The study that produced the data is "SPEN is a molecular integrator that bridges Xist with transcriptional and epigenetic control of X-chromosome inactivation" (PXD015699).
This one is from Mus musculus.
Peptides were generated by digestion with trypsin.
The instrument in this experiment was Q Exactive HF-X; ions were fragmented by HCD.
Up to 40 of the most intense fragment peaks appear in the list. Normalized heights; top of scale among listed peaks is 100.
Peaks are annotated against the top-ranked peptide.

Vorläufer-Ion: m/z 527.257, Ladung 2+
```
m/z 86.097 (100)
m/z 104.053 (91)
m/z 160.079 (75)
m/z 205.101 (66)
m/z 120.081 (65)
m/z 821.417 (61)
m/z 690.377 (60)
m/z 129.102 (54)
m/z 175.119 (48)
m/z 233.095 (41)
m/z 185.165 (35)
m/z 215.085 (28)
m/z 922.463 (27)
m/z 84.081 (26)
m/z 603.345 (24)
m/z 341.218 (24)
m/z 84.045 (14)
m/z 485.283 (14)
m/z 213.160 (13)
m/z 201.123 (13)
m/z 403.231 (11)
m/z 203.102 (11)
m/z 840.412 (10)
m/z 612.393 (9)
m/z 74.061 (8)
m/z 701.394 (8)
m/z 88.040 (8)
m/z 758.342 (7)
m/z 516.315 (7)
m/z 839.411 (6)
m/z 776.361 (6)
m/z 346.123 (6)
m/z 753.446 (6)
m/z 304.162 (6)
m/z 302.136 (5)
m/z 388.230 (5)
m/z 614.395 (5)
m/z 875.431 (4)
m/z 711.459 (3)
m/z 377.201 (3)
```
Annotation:
- y1 +R, 175.119
- y2 +E, 304.162
- y3 +V, 403.231
- y4 +L, 516.315
- y5 +S, 603.345
- y6 +S, 690.377
- y7 +M, 821.417
- y8 +T, 922.463
- b2 +MT, 233.095
- b2-H2O, 215.085
- b3-H2O, 346.123
- a2, 205.101
- internal-LV-CO, 185.165
- internal-SL, 201.123
- internal-LV, 213.160
- immonium T, 74.061
- immonium E-H2O, 84.045
- immonium L/I, 86.097
- immonium M, 104.053
Ranked matches:
1. MTMSSLVER 99%
Modified residues: none; Molecular formula: C42H76N12O15S2; Bond coverage: 8 of 8; Source protein: Myotubularin-related protein 5 (Sbf1, Q6ZPE2); Location: 1116-1124; Observed mass: 1052.499 Da